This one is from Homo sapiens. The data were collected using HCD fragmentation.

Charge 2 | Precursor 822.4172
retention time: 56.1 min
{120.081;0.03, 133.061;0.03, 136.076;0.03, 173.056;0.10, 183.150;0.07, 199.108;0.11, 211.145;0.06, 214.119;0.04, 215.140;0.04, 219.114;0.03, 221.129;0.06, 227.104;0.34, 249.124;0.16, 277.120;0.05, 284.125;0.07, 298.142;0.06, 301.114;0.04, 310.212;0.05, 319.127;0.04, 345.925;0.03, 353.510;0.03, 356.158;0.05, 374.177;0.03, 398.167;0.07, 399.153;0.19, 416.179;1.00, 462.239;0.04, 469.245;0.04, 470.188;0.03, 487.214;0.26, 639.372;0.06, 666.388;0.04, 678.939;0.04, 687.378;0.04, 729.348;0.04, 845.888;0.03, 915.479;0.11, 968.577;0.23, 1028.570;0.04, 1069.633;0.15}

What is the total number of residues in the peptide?
15 residues in total.

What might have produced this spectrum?
EFPIVTEVIEAPEGN
Confidence in the match: 0.99

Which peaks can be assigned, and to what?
[(133.061, "y1+"), (319.127, "y3+"), (416.179, "y4+"), (487.214, "y5+"), (729.348, "y7+"), (277.120, "b2+"), (374.177, "b3+"), (687.378, "b6+"), (915.479, "b8+"), (1028.570, "b9+"), (173.056, "y2-NH3+"), (301.114, "y3-H2O+"), (398.167, "y4-H2O+"), (399.153, "y4-NH3+"), (470.188, "y5-NH3+"), (356.158, "b3-H2O+"), (469.245, "b4-H2O+"), (249.124, "a2+"), (183.150, "int. PI-CO"), (199.108, "int. PE-CO"), (211.145, "int. PI"), (227.104, "int. PE"), (284.125, "int. PEG"), (298.142, "int. EAP"), (310.212, "int. PIV"), (639.372, "int. PIVTEV"), (120.081, "imm F")]

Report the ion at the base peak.
m/z 416.179 is assigned as y4+, that is, the last 4 residues (PEGN), charge 1+.

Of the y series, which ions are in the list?
y1, y3, y4, y5 and y7.